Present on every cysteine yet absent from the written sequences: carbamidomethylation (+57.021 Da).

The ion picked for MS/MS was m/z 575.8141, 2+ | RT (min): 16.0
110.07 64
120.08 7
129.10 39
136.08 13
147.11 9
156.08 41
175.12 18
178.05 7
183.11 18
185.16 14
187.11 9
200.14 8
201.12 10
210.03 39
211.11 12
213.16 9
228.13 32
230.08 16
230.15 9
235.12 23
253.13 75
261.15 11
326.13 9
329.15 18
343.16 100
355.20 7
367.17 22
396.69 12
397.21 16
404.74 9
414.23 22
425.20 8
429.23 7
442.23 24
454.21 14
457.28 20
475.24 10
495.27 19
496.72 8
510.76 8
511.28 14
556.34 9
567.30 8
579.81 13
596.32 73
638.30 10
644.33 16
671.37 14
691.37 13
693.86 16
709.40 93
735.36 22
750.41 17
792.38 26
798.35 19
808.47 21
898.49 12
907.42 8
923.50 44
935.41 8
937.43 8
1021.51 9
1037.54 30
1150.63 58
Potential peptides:
  LNDVITKNPH 99%
Molecular formula: C50H83N15O16; Monoisotopic mass: 1149.6142 Da; Mass error: -0.5 ppm; Bonds covered: 9 of 9; Source protein: CBS domain containing protein (ACA1_246090, L8GMN2); Peptide ends: one end was not made by the enzyme
Ions assigned: y1 at 156.08 | y2 at 253.13 | y3 at 367.17 | y4 at 495.27 | y5 at 596.32 | y6 at 709.40 | y6^2 at 355.20 | y7 at 808.47 | y7^2 at 404.74 | y8 at 923.50 | y9 at 1037.54 | b2 at 228.13 | b3 at 343.16 | b4 at 442.23 | b8 at 898.49 | y2-18 at 235.12 | y9-17^2 at 510.76 | b2-17 at 211.11 | b3-17 at 326.13 | b4-17 at 425.20 | a2 at 200.14 | a4 at 414.23 | parent-17^2 at 567.30 | parent at 1150.63 | int VI-28 at 185.16 | int VI at 213.16 | int ND at 230.08 | int TK at 230.15 | int NDV at 329.15 | int DVIT at 429.23 | int ITKN at 457.28 | H immonium at 110.07

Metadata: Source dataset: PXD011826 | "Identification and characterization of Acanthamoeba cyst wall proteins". This one is from Acanthamoeba castellanii str. Neff. Sample details: strain: Neff; material: purified mature cyst walls. Digested with trypsin.